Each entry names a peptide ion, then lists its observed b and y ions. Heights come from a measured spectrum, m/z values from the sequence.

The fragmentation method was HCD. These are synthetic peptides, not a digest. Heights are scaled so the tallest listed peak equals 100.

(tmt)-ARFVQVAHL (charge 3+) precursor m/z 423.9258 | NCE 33
1) 501.31 (100%) b7++
2) 465.79 (59%) b6++
3) 416.26 (44%) b5++
4) 269.16 (12%) y2
5) 569.84 (7%) b8++
6) 1001.61 (7%) b7
7) 132.10 (6%) y1
8) 229.16 (4%) b2++
9) 831.50 (4%) b5
10) 352.23 (3%) b4++
11) 930.57 (3%) b6
12) 340.20 (2%) y3
13) 439.27 (1%) y4
14) 567.32 (1%) y5

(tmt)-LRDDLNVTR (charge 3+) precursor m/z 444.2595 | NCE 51
1) 175.12 (100%) y1
2) 365.21 (88%) b4++
3) 343.25 (38%) b1
4) 276.17 (29%) y2
5) 307.69 (29%) b3++
6) 250.18 (17%) b2++
7) 489.28 (14%) y4
8) 375.24 (12%) y3
9) 602.36 (11%) y5
10) 729.41 (11%) b4
11) 717.39 (5%) y6
12) 478.77 (4%) b6++
13) 421.75 (3%) b5++
14) 614.38 (3%) b3
15) 832.42 (3%) y7
16) 956.54 (1%) b6

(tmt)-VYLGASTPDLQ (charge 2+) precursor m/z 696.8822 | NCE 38
1) 733.44 (100%) b5
2) 147.08 (86%) y1
3) 662.41 (82%) b4
4) 492.30 (67%) b2
5) 329.24 (64%) b1
6) 820.48 (61%) b6
7) 260.16 (53%) y2
8) 1133.60 (34%) b9
9) 472.24 (33%) y4
10) 921.52 (32%) b7
11) 573.29 (18%) y5

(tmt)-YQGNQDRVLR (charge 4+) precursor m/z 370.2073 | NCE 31
1) 479.26 (100%) y8++
2) 175.12 (35%) y1
3) 272.19 (27%) y4++
4) 450.75 (12%) y7++
5) 288.20 (11%) y2
6) 387.27 (9%) y3
7) 329.70 (8%) y5++
8) 393.73 (8%) y6++
9) 543.29 (4%) y9++
10) 521.29 (2%) b2

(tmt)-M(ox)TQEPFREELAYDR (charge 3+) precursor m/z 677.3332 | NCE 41
1) 175.12 (100%) y1
2) 648.32 (38%) y10++
3) 776.87 (29%) y12++
4) 637.33 (20%) y5
5) 895.42 (19%) y7
6) 766.37 (14%) y6
7) 524.25 (13%) y4
8) 827.40 (12%) y13++
9) 453.21 (8%) y3
10) 290.15 (6%) y2
11) 735.35 (6%) b4
12) 377.21 (3%) b1
13) 526.26 (3%) y8++
14) 606.31 (3%) b3
15) 712.84 (3%) y11++
16) 478.25 (2%) b2
17) 599.80 (2%) y9++
18) 697.33 (2%) b9++
19) 979.48 (2%) b6
20) 753.88 (1%) b10++
21) 832.41 (1%) b5

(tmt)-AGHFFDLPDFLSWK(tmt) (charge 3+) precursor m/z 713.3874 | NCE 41
1) 452.73 (100%) b6++
2) 495.29 (95%) b3
3) 120.08 (65%) imm F
4) 649.39 (49%) y3
5) 376.28 (45%) y1
6) 904.45 (36%) b6
7) 248.15 (32%) b3++
8) 321.68 (31%) b4++
9) 562.36 (29%) y2
10) 358.23 (20%) b2
11) 642.36 (17%) b4
12) 762.47 (13%) y4
13) 395.22 (8%) b5++
14) 301.21 (7%) b1
15) 909.54 (6%) y5
16) 789.42 (5%) b5
17) 1121.62 (5%) y7
18) 509.27 (4%) b7++
19) 1017.54 (4%) b7
20) 1024.57 (3%) y6
21) 1229.62 (1%) b9

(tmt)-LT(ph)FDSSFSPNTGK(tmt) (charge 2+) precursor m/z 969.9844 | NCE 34
1) 745.44 (100%) y5
2) 343.25 (62%) b1
3) 1153.61 (49%) y9
4) 832.47 (44%) y6
5) 433.30 (39%) y2
6) 376.28 (34%) y1
7) 1415.70 (27%) y11
8) 534.34 (22%) y3
9) 979.54 (16%) y7
10) 1066.57 (16%) y8
11) 786.36 (15%) b4
12) 1268.63 (15%) y10
13) 524.27 (9%) b2
14) 648.39 (7%) y4
15) 671.34 (4%) b3

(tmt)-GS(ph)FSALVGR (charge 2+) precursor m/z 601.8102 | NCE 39
1) 175.12 (100%) y1
2) 232.14 (40%) y2
3) 287.19 (40%) b1
4) 749.43 (37%) y7
5) 331.21 (22%) y3
6) 515.33 (22%) y5
7) 602.36 (21%) y6
8) 444.29 (19%) y4
9) 759.33 (17%) b5
10) 872.41 (15%) b6
11) 454.19 (12%) b2
12) 688.29 (4%) b4
13) 971.48 (2%) b7
14) 1028.50 (1%) b8

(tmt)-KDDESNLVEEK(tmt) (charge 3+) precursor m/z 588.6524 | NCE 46
1) 588.32 (100%) b3
2) 376.28 (78%) y1
3) 634.36 (71%) y3
4) 505.32 (51%) y2
5) 473.29 (45%) b2
6) 918.44 (36%) b6
7) 717.36 (31%) b4
8) 733.43 (23%) y4
9) 804.39 (22%) b5
10) 516.26 (5%) b7++

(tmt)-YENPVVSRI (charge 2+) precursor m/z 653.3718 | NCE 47
1) 636.32 (100%) b3
2) 522.28 (34%) b2
3) 393.23 (22%) b1
4) 733.37 (12%) b4
5) 832.44 (9%) b5
6) 670.42 (8%) y6
7) 375.24 (5%) y3
8) 784.47 (5%) y7
9) 288.20 (3%) y2
10) 474.30 (3%) y4
11) 587.82 (2%) b8++
12) 913.51 (2%) y8
13) 931.51 (1%) b6